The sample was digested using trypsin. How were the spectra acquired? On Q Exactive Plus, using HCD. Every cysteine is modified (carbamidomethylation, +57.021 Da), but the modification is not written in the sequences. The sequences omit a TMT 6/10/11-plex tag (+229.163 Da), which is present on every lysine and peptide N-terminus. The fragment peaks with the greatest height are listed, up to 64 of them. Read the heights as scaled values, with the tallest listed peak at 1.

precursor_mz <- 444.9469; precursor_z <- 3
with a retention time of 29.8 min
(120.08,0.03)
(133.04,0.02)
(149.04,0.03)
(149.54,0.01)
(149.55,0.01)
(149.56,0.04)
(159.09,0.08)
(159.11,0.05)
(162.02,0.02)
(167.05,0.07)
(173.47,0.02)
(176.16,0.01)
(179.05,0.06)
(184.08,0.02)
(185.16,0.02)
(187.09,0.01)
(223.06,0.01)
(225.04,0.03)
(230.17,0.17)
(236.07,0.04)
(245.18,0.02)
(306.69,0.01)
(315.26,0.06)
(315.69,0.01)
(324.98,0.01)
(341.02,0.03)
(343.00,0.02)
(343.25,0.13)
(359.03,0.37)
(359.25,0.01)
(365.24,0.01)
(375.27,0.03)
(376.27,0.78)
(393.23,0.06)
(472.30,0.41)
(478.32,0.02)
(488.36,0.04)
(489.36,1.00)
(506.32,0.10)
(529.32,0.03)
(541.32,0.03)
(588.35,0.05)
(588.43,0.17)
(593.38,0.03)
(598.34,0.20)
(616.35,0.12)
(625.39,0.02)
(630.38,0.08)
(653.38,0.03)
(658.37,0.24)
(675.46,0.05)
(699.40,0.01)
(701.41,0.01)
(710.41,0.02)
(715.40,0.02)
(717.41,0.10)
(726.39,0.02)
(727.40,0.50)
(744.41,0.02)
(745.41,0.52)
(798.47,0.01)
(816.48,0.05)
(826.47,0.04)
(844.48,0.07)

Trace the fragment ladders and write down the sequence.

For precursor m/z 444.9469 and charge 3+: neutral mass 1331.819 Da.

Take water plus a proton (19.018) as the start and read the y series from the C-terminus:
y1 376.27: +357.25 = K(+229.16)
y2 489.36: +113.09 = L/I
y3 588.43: +99.07 = V
y4 675.46: +87.03 = S
What remains between the final y ion and the whole peptide (MH+)? 657.37 = a gap, not read here

b-ion ladder, read starting at the N-terminus, from a single proton (1.007):
b1 343.25: +342.24 = L/I with the terminal +229.16
b2 472.30: +129.05 = E
b3 658.37: +186.07 = W
b4 745.41: +87.04 = S
b5 844.48: +99.07 = V
Last b ion to MH+ minus water: 470.34 = a mass that would fit K(+229.16) + L/I

Assigned peptide LEWSVLK, theoretical mass 1331.822 Da. The masses do not tell L from I, so that choice is not read from the ladders.

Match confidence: high
Ion assignments:
mz,ion
159.09,W immonium
230.17,cleaved tag
245.18,y(2)++
315.26,a(1)
343.25,b(1)
359.25,y(1)-NH3
376.27,y(1)
472.30,b(2)
489.36,y(2)
588.43,y(3)
630.38,a(3)
658.37,b(3)
675.46,y(4)
717.41,a(4)
727.40,b(4)-H2O
745.41,b(4)
816.48,a(5)
826.47,b(5)-H2O
844.48,b(5)